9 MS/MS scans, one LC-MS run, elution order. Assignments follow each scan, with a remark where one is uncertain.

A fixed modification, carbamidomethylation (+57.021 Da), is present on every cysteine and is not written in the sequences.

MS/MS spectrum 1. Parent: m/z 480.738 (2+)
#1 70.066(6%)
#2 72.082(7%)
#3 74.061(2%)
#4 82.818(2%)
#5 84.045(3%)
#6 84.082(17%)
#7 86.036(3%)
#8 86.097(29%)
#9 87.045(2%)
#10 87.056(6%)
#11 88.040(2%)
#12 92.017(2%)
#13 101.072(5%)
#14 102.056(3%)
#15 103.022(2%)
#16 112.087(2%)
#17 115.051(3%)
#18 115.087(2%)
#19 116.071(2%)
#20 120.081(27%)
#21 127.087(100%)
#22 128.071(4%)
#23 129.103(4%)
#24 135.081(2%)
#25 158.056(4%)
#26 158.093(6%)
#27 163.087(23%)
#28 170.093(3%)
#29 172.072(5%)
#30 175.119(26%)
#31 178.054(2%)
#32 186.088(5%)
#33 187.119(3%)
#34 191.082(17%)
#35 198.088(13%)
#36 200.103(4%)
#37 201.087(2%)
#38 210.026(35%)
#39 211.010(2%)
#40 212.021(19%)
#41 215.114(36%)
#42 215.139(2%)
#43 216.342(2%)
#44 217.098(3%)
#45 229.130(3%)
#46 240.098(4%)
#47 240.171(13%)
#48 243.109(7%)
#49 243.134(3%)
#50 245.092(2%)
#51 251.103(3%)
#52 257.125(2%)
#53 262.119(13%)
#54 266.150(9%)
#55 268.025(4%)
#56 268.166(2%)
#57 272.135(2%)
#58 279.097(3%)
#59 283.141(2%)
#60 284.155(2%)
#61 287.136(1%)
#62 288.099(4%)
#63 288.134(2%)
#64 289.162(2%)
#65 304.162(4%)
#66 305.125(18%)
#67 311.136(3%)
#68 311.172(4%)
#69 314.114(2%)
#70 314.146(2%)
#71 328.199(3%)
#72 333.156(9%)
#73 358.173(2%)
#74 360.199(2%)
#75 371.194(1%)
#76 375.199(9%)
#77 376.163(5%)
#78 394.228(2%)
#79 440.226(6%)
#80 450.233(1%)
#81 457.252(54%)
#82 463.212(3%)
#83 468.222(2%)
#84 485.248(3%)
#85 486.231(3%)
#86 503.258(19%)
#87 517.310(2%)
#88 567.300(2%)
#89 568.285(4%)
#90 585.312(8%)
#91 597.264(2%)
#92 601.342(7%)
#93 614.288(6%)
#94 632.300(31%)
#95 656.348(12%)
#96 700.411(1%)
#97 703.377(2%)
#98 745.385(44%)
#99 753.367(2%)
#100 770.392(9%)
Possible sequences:
#1 [+43.0058]-FNAQPANR - fairly high
Fragment assignments:
y1 175.119
y2 289.162
y3 360.199
y4 457.252
y4(2+) 229.130
y5 585.312
y6 656.348
y7 770.392
b1 191.082
b2 305.125
b3 376.163
y1-17 158.093
y2-17 272.135
y4-17 440.226
y5-17 568.285
y7-17 753.367
b2-17 288.099
a1 163.087
internal PAN 283.141
internal NAQ 314.146
P immonium 70.066
Q-17 immonium 84.045
N immonium 87.056
Q immonium 101.072
R-17 immonium 112.087
F immonium 120.081

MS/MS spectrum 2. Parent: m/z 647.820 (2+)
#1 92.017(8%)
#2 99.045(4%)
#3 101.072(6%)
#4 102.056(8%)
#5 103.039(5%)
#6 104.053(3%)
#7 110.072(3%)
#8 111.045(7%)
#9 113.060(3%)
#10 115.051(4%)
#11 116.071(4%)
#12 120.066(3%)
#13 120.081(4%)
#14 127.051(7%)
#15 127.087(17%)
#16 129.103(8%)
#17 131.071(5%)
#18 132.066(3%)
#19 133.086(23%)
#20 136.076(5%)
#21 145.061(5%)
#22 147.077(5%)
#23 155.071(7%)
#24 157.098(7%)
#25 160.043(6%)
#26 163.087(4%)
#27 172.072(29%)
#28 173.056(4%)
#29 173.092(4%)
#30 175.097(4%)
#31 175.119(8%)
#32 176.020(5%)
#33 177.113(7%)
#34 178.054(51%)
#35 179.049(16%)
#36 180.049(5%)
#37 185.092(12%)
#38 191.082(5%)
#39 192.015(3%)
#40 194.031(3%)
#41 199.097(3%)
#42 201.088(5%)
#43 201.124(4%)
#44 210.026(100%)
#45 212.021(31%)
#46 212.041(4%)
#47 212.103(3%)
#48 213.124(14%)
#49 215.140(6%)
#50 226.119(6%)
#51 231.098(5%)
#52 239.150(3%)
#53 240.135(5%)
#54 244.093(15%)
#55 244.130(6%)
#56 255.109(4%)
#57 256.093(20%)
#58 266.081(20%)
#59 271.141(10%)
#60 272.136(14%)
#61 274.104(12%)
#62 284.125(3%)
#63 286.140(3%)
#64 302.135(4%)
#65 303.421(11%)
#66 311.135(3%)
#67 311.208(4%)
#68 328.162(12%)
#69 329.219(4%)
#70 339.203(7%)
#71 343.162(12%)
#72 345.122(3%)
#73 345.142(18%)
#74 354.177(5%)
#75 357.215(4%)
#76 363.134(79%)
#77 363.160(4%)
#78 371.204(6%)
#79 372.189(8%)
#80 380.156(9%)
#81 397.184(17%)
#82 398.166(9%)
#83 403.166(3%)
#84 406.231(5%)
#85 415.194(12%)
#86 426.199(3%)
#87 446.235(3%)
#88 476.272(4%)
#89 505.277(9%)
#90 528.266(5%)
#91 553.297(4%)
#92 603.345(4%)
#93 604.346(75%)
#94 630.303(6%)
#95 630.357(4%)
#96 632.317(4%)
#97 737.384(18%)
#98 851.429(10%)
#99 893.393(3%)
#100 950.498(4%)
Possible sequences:
#1 [+43.0058]-TEAVNPSFTGTK - low
Fragment assignments:
y4 406.231
y5 553.297
y7 737.384
y8 851.429
y9 950.498
b1 145.061
b2 274.104
b3 345.142
y1-18 129.103
b2-18 256.093
b4-18 426.199
E immonium 102.056
F immonium 120.081

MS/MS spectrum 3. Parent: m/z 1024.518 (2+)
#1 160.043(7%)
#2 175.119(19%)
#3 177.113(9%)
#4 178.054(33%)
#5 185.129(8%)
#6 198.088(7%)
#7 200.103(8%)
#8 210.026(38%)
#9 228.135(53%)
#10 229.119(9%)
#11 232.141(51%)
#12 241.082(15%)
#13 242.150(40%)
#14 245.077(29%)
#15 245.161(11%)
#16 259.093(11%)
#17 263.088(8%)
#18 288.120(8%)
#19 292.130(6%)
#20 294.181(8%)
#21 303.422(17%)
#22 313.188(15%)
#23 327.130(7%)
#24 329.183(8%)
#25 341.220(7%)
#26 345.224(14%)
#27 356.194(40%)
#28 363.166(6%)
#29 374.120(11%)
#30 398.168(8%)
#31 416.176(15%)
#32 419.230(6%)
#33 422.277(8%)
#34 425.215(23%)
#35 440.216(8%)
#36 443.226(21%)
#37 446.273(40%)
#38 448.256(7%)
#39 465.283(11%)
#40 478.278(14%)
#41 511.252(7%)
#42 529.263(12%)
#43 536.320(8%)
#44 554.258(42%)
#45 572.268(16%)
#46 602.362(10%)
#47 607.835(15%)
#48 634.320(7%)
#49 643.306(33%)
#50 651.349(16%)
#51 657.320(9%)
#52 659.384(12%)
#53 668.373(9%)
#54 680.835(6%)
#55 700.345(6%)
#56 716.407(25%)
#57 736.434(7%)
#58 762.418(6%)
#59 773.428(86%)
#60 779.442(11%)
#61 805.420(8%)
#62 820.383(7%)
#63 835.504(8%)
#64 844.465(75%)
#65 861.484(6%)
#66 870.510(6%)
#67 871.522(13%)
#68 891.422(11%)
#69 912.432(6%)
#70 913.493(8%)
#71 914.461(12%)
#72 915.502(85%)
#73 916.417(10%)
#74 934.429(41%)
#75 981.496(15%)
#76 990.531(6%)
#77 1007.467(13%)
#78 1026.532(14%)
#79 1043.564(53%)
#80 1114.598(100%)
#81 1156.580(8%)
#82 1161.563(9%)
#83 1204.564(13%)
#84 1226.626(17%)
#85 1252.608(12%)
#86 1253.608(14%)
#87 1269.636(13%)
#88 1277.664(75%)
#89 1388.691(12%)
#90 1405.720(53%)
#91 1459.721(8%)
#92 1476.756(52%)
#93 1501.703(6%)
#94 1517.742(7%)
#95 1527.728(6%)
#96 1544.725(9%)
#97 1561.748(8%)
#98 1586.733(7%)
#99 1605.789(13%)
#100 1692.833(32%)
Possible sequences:
#1 [+43.0058]-ALQSEAQYAQAAGGGGVTLGR - medium
Fragment assignments:
y1 175.119
y2 232.141
y3 345.224
y4 446.273
y6 602.362
y7 659.384
y8 716.407
y9 773.428
y10 844.465
y11 915.502
y12 1043.564
y13 1114.598
y14 1277.664
y15 1405.720
y16 1476.756
y17 1605.789
y18 1692.833
b2 228.135
b3 356.194
b4 443.226
b5 572.268
b6 643.306
b8 934.429
b11 1204.564
y12-17 1026.532
y15-17 1388.691
y16-17 1459.721
b4-18 425.215
b5-18 554.258
b8-18 916.417
internal AQ 200.103
internal LQ 242.150
internal SEA 288.120
internal QY 292.130
internal LQS 329.183
internal AQY 363.166
internal QSEA 416.176

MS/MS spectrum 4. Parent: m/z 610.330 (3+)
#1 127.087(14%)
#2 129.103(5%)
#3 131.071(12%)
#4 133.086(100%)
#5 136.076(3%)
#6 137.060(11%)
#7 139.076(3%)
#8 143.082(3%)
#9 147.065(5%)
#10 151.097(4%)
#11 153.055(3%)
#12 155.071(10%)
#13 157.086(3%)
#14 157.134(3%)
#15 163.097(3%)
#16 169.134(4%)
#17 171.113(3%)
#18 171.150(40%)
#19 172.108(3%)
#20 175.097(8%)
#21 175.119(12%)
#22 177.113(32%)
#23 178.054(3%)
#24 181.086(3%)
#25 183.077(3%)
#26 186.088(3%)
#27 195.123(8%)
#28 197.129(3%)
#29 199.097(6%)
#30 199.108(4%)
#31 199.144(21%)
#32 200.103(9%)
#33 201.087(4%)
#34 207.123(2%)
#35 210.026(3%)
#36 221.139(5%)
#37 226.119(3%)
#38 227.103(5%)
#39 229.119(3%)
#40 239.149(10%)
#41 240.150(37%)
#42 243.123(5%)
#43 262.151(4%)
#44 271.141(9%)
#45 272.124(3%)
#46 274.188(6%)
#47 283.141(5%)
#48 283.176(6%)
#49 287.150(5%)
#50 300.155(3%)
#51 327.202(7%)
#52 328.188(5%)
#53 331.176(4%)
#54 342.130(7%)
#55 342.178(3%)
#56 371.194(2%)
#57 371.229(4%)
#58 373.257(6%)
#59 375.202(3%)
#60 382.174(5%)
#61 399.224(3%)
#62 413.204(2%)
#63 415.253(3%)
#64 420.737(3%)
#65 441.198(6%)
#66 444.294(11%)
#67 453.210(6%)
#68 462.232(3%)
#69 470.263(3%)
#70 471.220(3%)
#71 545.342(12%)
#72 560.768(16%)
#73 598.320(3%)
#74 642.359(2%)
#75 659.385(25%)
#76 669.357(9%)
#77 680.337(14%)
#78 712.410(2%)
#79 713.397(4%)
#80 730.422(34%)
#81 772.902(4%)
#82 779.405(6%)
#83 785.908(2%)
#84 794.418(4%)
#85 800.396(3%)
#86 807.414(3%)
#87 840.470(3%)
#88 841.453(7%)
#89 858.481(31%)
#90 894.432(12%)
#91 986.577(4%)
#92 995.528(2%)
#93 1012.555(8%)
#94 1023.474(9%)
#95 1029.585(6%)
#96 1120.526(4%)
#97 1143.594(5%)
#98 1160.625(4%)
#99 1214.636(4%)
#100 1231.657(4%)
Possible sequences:
#1 VVEAAQAMK[+43.0058]QANTAVVR - fairly high
Fragment assignments:
y1 175.119
y2 274.188
y3 373.257
y4 444.294
y5 545.342
y6 659.385
y7 730.422
y8 858.481
y9 1029.585
y10 1160.625
y11 1231.657
b2 199.144
b3 328.188
b4 399.224
b5 470.263
b6 598.320
b7 669.357
b8 800.396
y6-17 642.359
y7-18 712.410
y7-17 713.397
y8-18 840.470
y8-17 841.453
y8-18(2+) 420.737
y9-17 1012.555
y10-17 1143.594
y11-17 1214.636
y15-17(2+) 807.414
a2 171.150
a4 371.229
internal AAQ 271.141
internal EAA 272.124
internal VEA 300.155
internal AAQA 342.178
internal VEAA 371.194

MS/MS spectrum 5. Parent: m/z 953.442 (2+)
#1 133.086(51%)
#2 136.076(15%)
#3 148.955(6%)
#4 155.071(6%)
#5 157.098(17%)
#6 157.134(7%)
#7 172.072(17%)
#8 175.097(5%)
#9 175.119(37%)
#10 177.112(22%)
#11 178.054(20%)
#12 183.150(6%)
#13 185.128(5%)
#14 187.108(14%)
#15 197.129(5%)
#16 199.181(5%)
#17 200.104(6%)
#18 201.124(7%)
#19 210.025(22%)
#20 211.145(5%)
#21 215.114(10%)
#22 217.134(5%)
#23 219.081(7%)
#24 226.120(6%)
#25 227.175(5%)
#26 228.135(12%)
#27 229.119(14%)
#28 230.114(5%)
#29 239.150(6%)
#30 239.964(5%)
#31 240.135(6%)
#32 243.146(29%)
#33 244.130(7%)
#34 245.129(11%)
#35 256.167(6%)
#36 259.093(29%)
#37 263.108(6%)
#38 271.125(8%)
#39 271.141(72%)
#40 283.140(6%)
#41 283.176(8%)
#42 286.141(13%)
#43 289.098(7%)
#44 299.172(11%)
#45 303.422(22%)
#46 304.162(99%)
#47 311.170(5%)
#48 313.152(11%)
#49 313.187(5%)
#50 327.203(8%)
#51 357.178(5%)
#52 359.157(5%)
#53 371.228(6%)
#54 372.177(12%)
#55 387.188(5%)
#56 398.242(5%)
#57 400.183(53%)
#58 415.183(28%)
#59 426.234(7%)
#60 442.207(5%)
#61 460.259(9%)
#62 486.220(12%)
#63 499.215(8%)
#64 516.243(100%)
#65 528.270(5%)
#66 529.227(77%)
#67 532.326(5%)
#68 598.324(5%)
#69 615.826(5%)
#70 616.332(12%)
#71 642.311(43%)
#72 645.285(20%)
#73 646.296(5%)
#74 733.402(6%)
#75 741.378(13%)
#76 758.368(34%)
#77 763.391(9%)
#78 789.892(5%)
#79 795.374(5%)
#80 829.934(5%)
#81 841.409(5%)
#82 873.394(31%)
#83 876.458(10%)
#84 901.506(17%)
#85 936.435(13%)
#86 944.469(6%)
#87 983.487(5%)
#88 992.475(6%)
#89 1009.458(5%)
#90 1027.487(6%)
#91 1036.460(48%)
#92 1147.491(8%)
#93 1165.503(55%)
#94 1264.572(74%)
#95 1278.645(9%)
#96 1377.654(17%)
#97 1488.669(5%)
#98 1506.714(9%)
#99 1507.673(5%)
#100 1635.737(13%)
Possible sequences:
#1 [+43.0058]-AGVEEIVEYDLEPDER - fairly high
Fragment assignments:
y1 175.119
y2 304.162
y4 516.243
y5 645.285
y6 758.368
y7 873.394
y8 1036.460
y9 1165.503
y10 1264.572
y11 1377.654
y13 1635.737
b2 172.072
b3 271.141
b4 400.183
b5 529.227
b6 642.311
b7 741.378
y4-17 499.215
y9-18 1147.491
a3 243.146
internal GV 157.098
internal VE-28 201.124
internal VE 229.119
internal EE 259.093
internal GVE 286.141
internal EEI 372.177
internal GVEE 415.183
Y immonium 136.076

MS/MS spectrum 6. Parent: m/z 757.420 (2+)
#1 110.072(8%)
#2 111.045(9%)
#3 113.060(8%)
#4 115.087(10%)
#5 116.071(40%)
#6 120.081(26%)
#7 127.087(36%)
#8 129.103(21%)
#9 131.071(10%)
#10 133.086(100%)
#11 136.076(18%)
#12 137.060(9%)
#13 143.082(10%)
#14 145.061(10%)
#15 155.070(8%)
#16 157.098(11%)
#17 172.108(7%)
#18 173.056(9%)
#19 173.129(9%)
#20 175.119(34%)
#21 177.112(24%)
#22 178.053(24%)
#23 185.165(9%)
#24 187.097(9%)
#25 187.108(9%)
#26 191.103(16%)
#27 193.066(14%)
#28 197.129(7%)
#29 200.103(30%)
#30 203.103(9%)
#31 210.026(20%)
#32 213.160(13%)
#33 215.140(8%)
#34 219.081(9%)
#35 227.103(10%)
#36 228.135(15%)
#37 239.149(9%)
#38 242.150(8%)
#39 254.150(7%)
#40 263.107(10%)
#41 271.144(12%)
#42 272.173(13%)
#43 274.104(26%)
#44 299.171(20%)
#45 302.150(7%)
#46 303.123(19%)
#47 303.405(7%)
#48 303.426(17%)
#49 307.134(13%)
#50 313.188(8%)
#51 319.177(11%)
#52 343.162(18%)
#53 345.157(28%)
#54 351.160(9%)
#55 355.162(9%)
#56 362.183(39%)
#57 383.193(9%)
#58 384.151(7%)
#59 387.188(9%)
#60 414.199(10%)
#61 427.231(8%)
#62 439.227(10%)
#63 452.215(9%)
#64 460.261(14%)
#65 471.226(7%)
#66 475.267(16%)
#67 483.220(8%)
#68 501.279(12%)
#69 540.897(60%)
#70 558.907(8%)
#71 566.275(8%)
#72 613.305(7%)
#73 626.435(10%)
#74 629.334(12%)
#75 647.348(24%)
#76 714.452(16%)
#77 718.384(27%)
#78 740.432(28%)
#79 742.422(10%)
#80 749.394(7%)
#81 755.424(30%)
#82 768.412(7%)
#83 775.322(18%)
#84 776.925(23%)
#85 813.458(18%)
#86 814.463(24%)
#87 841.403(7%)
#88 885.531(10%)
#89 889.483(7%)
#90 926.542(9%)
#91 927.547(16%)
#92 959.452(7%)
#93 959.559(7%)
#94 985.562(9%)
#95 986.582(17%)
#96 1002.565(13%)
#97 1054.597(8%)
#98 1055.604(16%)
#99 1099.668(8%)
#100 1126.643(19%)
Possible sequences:
#1 SGEIAQIALQGPATR as its M+2 isotope - fairly high
Fragment assignments:
y1 175.119
y5 501.279
y6 629.334
y7 742.422
y8 813.458
y9 926.542
y10 1054.597
b2 145.061
b3 274.104
b4 387.188
y4-17 427.231
y8 iso1 814.463
y9 iso1 927.547
y10 iso1 1055.604

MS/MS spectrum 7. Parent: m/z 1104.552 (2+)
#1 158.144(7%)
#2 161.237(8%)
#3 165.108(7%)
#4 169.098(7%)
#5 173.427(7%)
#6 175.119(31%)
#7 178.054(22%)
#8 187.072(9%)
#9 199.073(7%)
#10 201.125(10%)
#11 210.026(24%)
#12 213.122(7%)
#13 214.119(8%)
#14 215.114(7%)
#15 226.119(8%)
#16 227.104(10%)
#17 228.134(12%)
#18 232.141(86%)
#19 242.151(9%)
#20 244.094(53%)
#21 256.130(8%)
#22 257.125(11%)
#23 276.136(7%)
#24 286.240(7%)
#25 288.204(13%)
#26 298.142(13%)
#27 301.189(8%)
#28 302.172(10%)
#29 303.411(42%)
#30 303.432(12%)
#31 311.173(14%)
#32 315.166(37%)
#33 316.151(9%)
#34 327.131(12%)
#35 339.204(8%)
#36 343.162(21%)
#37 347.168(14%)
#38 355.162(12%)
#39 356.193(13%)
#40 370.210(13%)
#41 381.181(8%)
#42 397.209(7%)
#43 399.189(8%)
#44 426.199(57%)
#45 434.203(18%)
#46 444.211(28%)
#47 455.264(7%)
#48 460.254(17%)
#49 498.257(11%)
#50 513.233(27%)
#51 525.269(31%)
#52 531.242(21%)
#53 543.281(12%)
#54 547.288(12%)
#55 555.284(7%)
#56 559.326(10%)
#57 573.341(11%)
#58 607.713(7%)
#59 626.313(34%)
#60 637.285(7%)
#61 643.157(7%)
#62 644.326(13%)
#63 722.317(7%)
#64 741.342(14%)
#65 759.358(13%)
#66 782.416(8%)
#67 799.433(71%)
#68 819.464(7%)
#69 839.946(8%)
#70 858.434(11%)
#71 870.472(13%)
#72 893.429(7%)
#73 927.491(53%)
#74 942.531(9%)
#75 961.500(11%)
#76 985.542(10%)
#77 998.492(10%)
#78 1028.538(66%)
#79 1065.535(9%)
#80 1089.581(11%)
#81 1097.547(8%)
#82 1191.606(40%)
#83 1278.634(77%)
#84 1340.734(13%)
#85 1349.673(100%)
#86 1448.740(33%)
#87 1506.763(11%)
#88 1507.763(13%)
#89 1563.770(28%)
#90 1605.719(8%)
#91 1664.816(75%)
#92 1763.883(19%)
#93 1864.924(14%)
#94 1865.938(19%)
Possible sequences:
#1 DAGVTVTDVASYTGAPEILDGR as its M+1 isotope - high
Fragment assignments:
y1 175.119
y2 232.141
y3 347.168
y4 460.254
y5 573.341
y7 799.433
y8 870.472
y9 927.491
y10 1028.538
y11 1191.606
y12 1278.634
y13 1349.673
y14 1448.740
y15 1563.770
y16 1664.816
y17 1763.883
y18 1864.924
b2 187.072
b3 244.094
b4 343.162
b5 444.211
b6 543.281
b7 644.326
b8 759.358
y2-17 215.114
b5-18 426.199
b6-18 525.269
b7-18 626.313
b8-18 741.342
a4 315.166
internal AP 169.098
internal VT 201.125
internal GAP 226.119
internal PE 227.104
internal AGV 228.134
internal APE 298.142
internal TVT 302.172
internal VTD 316.151
internal GAPE 355.162
y18 iso1 1865.938

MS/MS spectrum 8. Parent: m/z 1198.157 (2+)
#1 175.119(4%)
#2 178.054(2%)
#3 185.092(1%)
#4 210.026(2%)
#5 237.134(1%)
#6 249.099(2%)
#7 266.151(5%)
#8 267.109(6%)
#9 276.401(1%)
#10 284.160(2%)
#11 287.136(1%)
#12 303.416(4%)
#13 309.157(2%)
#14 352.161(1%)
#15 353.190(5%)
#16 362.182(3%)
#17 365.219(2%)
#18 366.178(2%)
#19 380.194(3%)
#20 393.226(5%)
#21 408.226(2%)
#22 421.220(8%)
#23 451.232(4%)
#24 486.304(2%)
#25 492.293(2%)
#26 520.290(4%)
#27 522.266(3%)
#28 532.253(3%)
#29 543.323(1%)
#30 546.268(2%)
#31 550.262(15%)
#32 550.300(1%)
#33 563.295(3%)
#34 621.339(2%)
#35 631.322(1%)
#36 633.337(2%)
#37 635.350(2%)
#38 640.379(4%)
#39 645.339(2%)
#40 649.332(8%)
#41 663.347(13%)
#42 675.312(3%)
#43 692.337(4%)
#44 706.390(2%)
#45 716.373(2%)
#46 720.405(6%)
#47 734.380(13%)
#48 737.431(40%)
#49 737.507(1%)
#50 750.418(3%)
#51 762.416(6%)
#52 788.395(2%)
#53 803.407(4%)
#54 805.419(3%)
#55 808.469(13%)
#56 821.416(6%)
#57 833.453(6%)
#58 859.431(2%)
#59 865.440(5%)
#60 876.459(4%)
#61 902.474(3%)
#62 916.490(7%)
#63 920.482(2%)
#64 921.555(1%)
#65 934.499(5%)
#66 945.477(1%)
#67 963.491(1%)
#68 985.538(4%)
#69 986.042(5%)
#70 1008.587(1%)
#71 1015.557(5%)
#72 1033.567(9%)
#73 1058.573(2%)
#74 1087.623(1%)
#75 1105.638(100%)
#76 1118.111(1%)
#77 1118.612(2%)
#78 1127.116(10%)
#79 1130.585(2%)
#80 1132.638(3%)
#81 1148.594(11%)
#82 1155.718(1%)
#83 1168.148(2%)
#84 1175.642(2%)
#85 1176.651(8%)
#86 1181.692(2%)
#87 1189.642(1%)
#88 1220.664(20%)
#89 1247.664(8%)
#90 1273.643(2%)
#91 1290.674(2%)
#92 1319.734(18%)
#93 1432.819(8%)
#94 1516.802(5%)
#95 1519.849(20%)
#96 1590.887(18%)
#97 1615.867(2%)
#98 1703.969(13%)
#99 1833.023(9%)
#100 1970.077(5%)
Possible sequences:
#1 [+43.0058]-VPSVHELASLVDPSIAPPGPTLR - fairly high
Fragment assignments:
y1 175.119
y4 486.304
y5 543.323
y6 640.379
y7 737.431
y8 808.469
y9 921.555
y10 1008.587
y11 1105.638
y12 1220.664
y13 1319.734
y14 1432.819
y15 1519.849
y16 1590.887
y17 1703.969
y18 1833.023
y19 1970.077
y19(2+) 985.538
y22(2+) 1127.116
b5 563.295
b6 692.337
b7 805.419
b8 876.459
b9 963.491
b11 1175.642
b12 1290.674
y7-17 720.405
y11-18 1087.623
y22-18(2+) 1118.111
y22-17(2+) 1118.612
b3-18 309.157
b4-18 408.226
b9-18 945.477
b10-18 1058.573
precursor-17(2+) 1189.642
internal PS 185.092
internal VH 237.134
internal HE-18 249.099
internal APP 266.151
internal HE 267.109
internal PSV 284.160
internal HEL-18 362.182
internal VHE 366.178
internal HEL 380.194
internal PSVH 421.220
internal HELA 451.232
internal PSVHE 550.262
internal PSVHEL 663.347
y19(2+) iso1 986.042

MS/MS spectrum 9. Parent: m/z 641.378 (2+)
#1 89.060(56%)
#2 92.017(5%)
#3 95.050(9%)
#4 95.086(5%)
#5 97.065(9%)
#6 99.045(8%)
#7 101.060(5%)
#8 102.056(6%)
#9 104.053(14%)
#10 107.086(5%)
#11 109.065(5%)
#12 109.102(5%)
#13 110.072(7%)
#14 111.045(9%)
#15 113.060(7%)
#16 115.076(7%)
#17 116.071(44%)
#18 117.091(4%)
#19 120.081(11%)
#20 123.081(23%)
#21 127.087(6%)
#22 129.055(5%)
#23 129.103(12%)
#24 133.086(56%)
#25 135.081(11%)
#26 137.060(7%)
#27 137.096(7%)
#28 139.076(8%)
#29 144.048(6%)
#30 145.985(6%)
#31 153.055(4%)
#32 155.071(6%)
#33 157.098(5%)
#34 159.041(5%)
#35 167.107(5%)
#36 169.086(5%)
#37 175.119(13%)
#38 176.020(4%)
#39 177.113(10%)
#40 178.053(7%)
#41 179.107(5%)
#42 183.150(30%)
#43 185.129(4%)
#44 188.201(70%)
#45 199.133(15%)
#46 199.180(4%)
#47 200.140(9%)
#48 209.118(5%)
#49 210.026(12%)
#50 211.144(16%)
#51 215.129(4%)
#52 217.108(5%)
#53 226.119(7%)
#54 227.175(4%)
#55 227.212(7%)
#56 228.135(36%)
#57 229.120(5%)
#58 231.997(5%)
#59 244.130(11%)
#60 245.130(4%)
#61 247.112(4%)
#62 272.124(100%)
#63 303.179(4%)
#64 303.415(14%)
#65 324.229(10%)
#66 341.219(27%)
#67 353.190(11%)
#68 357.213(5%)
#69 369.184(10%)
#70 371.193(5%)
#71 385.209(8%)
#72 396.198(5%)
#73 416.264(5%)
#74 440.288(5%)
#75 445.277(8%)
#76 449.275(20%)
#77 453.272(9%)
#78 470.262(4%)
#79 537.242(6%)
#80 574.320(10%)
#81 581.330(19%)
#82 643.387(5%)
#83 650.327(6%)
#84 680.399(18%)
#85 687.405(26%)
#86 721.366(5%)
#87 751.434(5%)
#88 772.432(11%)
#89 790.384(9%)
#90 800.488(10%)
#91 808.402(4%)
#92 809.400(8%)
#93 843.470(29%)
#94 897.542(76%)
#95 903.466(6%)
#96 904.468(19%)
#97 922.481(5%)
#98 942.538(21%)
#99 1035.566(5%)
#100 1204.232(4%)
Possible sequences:
#1 [+43.0058]-DLLPILEQVAK - medium
Fragment assignments:
y4 445.277
y5 574.320
y6 687.405
y7 800.488
y8 897.542
y8(2+) 449.275
b1 159.041
b2 272.124
b3 385.209
y1-18 129.103
y2-18 200.140
a2 244.130
a3 357.213
internal LLP 324.229
internal LEQ 371.193
internal PILE 453.272
internal LEQV 470.262
internal PILEQ 581.330
internal PILEQV 680.399
E immonium 102.056

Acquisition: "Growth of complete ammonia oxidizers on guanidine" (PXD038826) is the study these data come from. organism=Candidatus Nitrospira inopinata. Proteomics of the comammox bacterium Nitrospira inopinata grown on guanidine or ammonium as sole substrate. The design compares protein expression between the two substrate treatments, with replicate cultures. Digestion was done with trypsin. Acquired on Q Exactive HF with HCD.